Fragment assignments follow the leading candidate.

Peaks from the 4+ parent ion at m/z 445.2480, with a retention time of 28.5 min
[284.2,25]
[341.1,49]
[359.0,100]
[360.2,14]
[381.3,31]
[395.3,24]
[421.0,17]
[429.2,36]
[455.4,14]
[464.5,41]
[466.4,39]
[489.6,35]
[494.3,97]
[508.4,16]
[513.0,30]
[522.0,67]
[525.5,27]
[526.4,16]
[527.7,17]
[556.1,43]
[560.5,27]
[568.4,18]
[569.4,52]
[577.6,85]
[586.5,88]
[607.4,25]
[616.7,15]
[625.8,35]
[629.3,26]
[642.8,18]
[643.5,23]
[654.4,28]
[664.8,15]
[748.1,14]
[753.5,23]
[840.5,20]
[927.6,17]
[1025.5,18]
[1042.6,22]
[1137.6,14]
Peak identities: y4 525.5 | y5 654.4 | y6 753.5 | y7 840.5 | y7 2+ 421.0 | y8 927.6 | y8 2+ 464.5 | y9 1042.6 | y9 2+ 522.0 | y10 2+ 586.5 | y11 2+ 642.8 | y11 3+ 429.2 | y15 3+ 560.5 | b4 381.3 | b5 494.3 | b6 607.4 | b10 1025.5 | y4-NH3 508.4 | y8-H2O 2+ 455.4 | y2 or b3 284.2 | y9-H2O 2+ or b10 2+ 513.0 | y13 2+ or b14 2+ 748.1
Ranking:
1. VPSPLLEDSSVEKIHK (99%)
Mods: none | Chemical formula: C79H132N20O26 | Precursor mass error: +0.4 ppm | Explained intensity: 53% | Precursor neutral mass: 1776.963 Da | Order not fixed by the main ion series: P2-P4, K13-K16

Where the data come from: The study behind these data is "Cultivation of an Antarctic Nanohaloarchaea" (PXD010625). The sample: run type: fraction series; organism: Candidatus Nanohaloarchaeum antarcticus with Halorubrum lacusprofundi (enrichment co-culture); material: cells (whole cell protein extract); extract: SDS-PAGE gel slice, in-gel trypsin digest; fraction: gel slice below 52 kDa. The peptides come from proteins digested with trypsin. Instrument for these spectra: Orbitrap Fusion Lumos. Fragments were measured at unit resolution, so match them within 0.5 m/z.